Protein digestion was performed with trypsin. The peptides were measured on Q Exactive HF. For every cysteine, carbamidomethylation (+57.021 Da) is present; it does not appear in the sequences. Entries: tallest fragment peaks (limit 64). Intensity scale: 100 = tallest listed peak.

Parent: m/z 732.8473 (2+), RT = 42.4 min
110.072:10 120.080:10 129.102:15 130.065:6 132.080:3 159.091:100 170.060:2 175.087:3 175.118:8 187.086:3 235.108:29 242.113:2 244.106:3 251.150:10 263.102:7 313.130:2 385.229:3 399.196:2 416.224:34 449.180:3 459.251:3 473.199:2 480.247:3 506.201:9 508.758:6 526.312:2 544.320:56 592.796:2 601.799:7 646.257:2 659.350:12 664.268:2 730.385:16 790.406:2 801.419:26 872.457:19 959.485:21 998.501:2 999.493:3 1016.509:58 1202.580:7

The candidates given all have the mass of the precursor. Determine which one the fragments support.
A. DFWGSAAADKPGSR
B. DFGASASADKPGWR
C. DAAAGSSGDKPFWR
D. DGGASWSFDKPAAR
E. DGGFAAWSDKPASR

Option: A; peptide: DFWGSAAADKPGSR.

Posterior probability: 99%
Fragment assignments: 120.080 is Imm-F, 159.091 is Imm-W, 175.118 is y1, 235.108 is a2, 242.113 is int(PGS), 244.106 is int(WG), 263.102 is b2, 399.196 is y4-NH3, 416.224 is y4, 449.180 is b3, 480.247 is y10(2+), 506.201 is b4, 508.758 is y11(2+), 526.312 is y5-H2O, 544.320 is y5, 592.796 is y12-H2O(2+), 601.799 is y12(2+), 646.257 is b6-H2O, 659.350 is y6, 664.268 is b6, 730.385 is y7, 801.419 is y8, 872.457 is y9, 959.485 is y10, 998.501 is y11-H2O, 1016.509 is y11, 1202.580 is y12